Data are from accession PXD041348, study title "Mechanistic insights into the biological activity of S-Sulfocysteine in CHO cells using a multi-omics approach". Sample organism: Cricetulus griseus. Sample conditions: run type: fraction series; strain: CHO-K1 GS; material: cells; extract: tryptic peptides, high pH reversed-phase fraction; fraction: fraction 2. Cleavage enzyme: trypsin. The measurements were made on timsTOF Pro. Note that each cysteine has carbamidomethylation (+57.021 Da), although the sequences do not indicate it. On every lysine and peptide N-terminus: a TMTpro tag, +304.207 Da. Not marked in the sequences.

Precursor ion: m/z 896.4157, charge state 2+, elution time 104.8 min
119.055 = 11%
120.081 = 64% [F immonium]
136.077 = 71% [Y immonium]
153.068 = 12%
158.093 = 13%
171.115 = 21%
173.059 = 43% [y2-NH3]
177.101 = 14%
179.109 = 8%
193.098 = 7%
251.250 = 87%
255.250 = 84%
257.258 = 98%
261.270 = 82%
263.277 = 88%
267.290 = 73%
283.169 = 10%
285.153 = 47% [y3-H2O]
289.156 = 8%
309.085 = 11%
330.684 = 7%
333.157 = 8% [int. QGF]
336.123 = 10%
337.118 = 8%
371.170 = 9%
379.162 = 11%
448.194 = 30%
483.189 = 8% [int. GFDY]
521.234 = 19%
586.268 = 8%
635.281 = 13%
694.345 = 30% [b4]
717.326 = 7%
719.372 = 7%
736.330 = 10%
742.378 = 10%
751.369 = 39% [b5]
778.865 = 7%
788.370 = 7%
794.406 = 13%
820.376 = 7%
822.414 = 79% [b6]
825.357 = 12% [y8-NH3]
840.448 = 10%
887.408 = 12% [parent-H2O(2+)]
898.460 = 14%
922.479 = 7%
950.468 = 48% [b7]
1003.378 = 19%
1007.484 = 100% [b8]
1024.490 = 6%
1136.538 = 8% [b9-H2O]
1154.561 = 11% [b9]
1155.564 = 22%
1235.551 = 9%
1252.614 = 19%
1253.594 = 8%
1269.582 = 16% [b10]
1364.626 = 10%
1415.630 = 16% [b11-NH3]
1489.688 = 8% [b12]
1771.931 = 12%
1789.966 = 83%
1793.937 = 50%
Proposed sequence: GATCGAQGFDYGLGN (99%)
Error: -2.8 ppm | Matched intensity: 36% | Bonds covered: 8 of 14 | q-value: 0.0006 | Source protein: E3 ubiquitin-protein ligase MYCBP2 (Mycbp2, A0A8C2QK97) | Residues: 2734-2748 | Species: Cricetulus griseus | Precursor neutral mass: 1790.817 Da | Peptide ends: one end was not made by the enzyme | Order taken from the database: G1-C4, Y11-G12, L13-N15